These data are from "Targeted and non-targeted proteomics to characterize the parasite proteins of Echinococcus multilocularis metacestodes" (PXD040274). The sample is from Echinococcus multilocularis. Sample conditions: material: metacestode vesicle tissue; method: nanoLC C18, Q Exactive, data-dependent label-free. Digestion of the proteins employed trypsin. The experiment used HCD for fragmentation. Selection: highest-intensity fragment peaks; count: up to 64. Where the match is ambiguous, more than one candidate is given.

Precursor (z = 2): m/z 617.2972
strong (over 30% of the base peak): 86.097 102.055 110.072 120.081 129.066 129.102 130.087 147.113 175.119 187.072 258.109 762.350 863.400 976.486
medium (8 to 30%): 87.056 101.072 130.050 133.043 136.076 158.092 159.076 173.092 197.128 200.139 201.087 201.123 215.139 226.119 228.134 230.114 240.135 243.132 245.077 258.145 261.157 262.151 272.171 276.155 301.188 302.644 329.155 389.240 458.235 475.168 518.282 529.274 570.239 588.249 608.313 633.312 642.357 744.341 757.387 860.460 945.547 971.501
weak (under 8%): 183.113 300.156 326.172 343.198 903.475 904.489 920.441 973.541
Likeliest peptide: AGELTEDEIEK (confidence 0.99)
Modifications: none; Formula: C51H84N12O23; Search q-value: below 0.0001; Source protein: Small ribosomal subunit protein uS13 (EmuJ_000980000, A0A068YIH4); Residues: 53-63; Taxon: Echinococcus multilocularis; Precursor neutral mass: 1232.580 Da
Ions assigned:
immonium L/I: 86.097
a2: 101.072
immonium E: 102.055
b2: 129.066
y1-H2O: 129.102
y1-NH3: 130.087
y1: 147.113
internal GE-CO: 159.076
internal GE: 187.072
internal LT-H2O: 197.128
internal LT: 215.139
a3: 230.114
internal EL: 243.132
internal ED: 245.077
b3: 258.109
y2-H2O: 258.145
y2: 276.155
internal GEL: 300.156
y3: 389.240
internal TEDE: 475.168
y4: 518.282
y5: 633.312
y6-H2O: 744.341
y6: 762.350
y7: 863.400
y8: 976.486
Likely co-fragmented peptide: AENYDIAPADR (2+), giving y1 175.119, b2 201.087, y4 458.235, y5 529.274, y6 642.357, y7 757.387